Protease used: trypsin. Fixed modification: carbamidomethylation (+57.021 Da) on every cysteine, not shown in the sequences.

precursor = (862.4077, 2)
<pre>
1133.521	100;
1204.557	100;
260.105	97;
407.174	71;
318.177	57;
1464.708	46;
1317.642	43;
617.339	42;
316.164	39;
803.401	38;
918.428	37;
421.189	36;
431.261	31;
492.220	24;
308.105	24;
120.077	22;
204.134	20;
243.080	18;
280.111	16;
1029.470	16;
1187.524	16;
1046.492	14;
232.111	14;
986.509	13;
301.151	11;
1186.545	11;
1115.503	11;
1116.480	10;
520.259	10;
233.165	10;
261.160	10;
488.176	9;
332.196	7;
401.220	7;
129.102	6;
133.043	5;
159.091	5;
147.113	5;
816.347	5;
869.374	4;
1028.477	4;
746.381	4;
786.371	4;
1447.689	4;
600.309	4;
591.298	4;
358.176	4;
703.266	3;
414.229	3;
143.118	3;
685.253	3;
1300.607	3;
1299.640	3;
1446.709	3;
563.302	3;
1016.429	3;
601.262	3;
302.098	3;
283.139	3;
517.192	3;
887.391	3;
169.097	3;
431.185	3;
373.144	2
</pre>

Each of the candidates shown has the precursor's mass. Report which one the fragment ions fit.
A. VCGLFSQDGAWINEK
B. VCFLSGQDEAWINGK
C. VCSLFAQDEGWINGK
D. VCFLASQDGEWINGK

Answer: D, VCFLASQDGEWINGK. Matched b and y fragment ions: 3 for A, 11 for B, 10 for C and 17 for D.

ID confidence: very high
Ion assignments:
129.10,y1-H2O+
133.04,imm(C(cam))
147.11,y1+
159.09,imm(W)
204.13,y2+
232.11,a2+
233.17,int. FL-CO
260.11,b2+
261.16,int. FL
280.11,int. CF-CO
301.15,y3-NH3+
302.10,int. DGE
308.11,int. CF
318.18,y3+
332.20,int. FLA
407.17,b3+
421.19,int. CFL
431.26,y4+
488.18,int. DGEW
520.26,b4+
563.30,a5+
591.30,b5+
600.31,y5-NH3+
617.34,y5+
746.38,y6+
786.37,y7-NH3+
803.40,y7+
918.43,y8+
1028.48,y9-H2O+
1029.47,y9-NH3+
1046.49,y9+
1115.50,y10-H2O+
1133.52,y10+
1186.55,y11-H2O+
1187.52,y11-NH3+
1204.56,y11+
1299.64,y12-H2O+
1300.61,y12-NH3+
1317.64,y12+
1446.71,y13-H2O+
1447.69,y13-NH3+
1464.71,y13+